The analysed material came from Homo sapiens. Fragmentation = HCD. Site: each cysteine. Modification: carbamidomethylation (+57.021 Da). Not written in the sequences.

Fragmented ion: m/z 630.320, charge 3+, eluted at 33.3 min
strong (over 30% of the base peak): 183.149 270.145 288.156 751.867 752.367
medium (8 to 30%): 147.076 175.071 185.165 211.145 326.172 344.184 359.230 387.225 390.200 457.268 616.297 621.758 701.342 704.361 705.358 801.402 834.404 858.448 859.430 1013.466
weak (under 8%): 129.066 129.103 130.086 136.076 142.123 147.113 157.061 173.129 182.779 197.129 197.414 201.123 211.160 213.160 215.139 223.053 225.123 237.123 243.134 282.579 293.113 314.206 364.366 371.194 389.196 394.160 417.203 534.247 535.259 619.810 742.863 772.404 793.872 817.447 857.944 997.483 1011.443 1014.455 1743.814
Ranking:
1. SSLVTYELHSRPEQDK, 0.99
PTMs: none; Molecular formula: C81H129N23O29; Calculated mass: 1887.9327 Da; Intensity explained: 67%; Taxon: Homo sapiens; Order not fixed by the main ion series: E7-H9, P12-E13, Q14-D15
Fragment annotation:
b3-H2O	270.145
y12(2+) 13C	752.367
y12(2+)	751.867
b3	288.156
y13(2+)	801.402
int LV-CO	185.165
a2	147.076
b2	175.071
b4	387.225
a4	359.230
y5	616.297
y7	859.430
y11(2+)	701.342
y3	390.200
y1	147.113
y1-H2O	129.103
int EL	243.134
int TYE	394.160
y1-NH3	130.086
int SL	201.123
y14(2+)	857.944
y10(2+)	619.810
int SL-CO	173.129
int LV	213.160
y6	772.404
int EL-H2O	225.123
y12-H2O(2+)	742.863
int EL-CO	215.139
b2-H2O	157.061
int LVT	314.206
int YE	293.113
Imm-Y	136.076